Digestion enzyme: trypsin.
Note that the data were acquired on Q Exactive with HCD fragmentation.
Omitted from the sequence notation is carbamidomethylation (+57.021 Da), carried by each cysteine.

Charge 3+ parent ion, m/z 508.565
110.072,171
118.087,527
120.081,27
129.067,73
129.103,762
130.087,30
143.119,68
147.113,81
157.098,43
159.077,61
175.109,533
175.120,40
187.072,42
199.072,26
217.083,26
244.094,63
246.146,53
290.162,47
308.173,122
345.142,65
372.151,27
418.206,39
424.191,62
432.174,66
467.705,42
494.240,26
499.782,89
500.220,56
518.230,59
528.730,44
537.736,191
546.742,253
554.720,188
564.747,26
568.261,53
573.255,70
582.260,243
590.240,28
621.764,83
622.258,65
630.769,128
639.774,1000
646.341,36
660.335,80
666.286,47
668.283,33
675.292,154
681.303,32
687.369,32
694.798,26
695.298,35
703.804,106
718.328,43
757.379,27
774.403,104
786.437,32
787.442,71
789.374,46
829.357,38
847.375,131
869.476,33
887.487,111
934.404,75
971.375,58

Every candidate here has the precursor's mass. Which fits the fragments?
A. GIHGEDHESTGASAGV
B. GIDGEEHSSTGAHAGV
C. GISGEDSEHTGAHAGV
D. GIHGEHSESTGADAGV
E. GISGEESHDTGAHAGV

It's D: GIHGEHSESTGADAGV. How many b and y ions match? 8 for A, 6 for B, 6 for C, 16 for D and 7 for E.

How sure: secure
Peak labels: y1+ 118.087; y2+ 175.109; y3+ 246.146; b3+ 308.173; b5+ 494.240; b7+ 718.328; b8+ 847.375; b8++ 424.191; b9+ 934.404; b9++ 467.705; b10++ 518.230; b11++ 546.742; b12++ 582.260; b13++ 639.774; b14++ 675.292; b15++ 703.804; y2-H2O+ 157.098; y14-H2O++ 668.283; b3-H2O+ 290.162; b8-H2O+ 829.357; b11-H2O++ 537.736; b12-H2O++ 573.255; b13-H2O++ 630.769; b14-H2O++ 666.286; b15-H2O++ 694.798; a2+ 143.119; internal-GA 129.067; internal-TG 159.077; internal-GE 187.072; internal-SE-H2O 199.072; internal-SE 217.083; internal-GAD 244.094; internal-TGAD 345.142; H immonium 110.072; b15-H2O++ isotope 695.298